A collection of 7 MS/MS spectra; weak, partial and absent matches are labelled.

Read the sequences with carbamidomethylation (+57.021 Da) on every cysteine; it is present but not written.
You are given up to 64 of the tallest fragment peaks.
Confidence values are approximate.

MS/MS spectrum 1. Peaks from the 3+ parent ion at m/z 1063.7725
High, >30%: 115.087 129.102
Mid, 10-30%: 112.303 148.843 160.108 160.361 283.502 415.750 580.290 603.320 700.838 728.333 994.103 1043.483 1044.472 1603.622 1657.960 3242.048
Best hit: no peptide assigned

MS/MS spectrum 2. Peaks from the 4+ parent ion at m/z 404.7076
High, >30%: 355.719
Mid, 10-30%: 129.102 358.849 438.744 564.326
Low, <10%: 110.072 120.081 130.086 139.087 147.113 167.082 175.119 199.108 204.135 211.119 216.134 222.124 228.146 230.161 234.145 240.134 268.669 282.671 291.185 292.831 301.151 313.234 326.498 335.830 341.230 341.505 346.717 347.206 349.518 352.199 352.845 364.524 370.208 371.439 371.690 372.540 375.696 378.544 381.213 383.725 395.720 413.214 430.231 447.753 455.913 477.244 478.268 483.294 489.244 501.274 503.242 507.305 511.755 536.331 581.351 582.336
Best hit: none found

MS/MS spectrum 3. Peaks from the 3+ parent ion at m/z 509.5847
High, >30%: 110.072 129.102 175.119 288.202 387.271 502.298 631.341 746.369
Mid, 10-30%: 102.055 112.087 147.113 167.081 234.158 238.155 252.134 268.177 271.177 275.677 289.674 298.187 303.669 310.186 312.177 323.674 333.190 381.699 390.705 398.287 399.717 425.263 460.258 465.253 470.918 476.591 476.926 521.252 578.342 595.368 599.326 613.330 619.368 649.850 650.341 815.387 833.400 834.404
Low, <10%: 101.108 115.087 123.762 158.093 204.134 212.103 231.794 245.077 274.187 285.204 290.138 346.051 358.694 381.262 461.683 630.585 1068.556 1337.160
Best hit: unknown

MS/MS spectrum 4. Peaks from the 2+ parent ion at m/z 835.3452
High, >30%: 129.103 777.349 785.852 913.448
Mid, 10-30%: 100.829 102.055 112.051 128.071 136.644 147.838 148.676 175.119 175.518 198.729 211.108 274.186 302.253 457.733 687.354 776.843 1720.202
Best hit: unknown

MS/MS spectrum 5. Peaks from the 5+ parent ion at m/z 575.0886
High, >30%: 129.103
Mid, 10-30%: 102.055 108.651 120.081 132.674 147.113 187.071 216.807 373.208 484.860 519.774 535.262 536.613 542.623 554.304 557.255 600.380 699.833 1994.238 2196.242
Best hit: not identified

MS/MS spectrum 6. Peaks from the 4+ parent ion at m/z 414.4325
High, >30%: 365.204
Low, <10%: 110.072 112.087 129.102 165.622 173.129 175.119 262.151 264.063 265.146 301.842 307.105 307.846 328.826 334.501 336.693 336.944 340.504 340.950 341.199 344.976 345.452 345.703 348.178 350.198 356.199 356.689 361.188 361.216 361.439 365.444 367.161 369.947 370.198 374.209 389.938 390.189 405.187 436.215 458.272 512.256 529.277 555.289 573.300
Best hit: unidentified

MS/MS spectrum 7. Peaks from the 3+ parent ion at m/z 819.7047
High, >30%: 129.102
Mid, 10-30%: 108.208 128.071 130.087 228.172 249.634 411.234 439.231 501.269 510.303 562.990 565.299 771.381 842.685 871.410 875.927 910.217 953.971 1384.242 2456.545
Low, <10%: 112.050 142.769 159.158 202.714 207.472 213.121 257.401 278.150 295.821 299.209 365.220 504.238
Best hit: no peptide assigned

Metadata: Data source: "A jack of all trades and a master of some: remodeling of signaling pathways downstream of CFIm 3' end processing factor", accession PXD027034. Material from Homo sapiens was analysed. The instrument was Q Exactive HF.